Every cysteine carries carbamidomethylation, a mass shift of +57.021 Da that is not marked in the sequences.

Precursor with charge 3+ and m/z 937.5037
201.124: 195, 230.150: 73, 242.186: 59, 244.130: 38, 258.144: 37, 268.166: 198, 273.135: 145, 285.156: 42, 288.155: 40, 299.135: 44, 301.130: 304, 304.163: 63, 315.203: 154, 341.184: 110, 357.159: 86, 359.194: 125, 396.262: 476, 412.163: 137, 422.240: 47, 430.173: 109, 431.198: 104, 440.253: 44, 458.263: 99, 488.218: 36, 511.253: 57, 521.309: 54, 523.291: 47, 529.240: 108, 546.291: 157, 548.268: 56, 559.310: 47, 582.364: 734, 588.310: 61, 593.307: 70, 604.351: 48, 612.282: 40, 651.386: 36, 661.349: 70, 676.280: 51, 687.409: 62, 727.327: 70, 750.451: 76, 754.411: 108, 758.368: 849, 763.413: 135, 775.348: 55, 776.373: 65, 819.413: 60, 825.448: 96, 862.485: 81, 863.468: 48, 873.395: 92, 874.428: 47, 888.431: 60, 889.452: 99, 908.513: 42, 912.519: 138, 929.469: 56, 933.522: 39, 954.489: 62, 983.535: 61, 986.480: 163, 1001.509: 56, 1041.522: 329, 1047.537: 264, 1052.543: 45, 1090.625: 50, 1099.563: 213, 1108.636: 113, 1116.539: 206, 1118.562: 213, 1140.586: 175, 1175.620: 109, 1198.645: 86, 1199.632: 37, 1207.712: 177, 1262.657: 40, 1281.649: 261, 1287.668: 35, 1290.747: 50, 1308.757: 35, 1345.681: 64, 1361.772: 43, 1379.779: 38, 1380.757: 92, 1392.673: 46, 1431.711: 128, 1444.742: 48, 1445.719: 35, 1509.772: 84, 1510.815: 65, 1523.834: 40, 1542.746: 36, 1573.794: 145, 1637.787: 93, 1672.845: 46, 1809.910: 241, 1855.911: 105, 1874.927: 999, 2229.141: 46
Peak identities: 315.203 [y3 +KPA] | 582.364 [y6 +PGL] | 754.411 [y8 +GD] | 825.448 [y9 +A] | 954.489 [y10 +E] | 1041.522 [y11 +S] | 1140.586 [y12 +V] | 1287.668 [y13 +F] | 1431.711 [y15 +GS] | 201.124 [b2 +TV] | 288.155 [b3 +S] | 359.194 [b4 +A] | 458.263 [b5 +V] | 559.310 [b6 +T] | 687.409 [b7 +K] | 912.519 [b10 +PGA] | 1108.636 [b12 +PV] | 1207.712 [b13 +V] | 604.351 [b13++] | 1308.757 [b14 +T] | 1379.779 [b15 +A] | 1523.834 [b17 +GS] | 2229.141 [b24] | 341.184 [b4-H2O] | 440.253 [b5-H2O] | 1090.625 [b12-H2O] | 1290.747 [b14-H2O] | 1361.772 [b15-H2O] | 258.144 [internal VSA] | 268.166 [internal APV] | 396.262 [internal PGLK] | 422.240 [internal PGAPV] | 521.309 [internal PGAPVV]
Interpretation: TVSAVTKPGAPVVTAGSFVSEAGDPGLKPA
Match probability: 0.99
PTMs: none; Mass error: +1.1 ppm; Matched intensity: 35%; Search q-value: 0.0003; Species: Streptomyces rimosus; Observed mass: 2809.489 Da; Order not fixed by the main ion series: T1-V2, P8-A10, P11-V12, G16-S17, G23-D24, P25-L27, K28-A30

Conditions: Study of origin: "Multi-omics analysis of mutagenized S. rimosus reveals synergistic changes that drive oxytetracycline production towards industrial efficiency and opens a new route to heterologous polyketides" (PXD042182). Sampled organism(s): Streptomyces rimosus subsp. rimosus. Experimental condition: material: cells. For digestion, trypsin was used. Instrument: Q Exactive HF. Processing: isotope clusters collapsed and converted to charge 1; other peaks left as measured.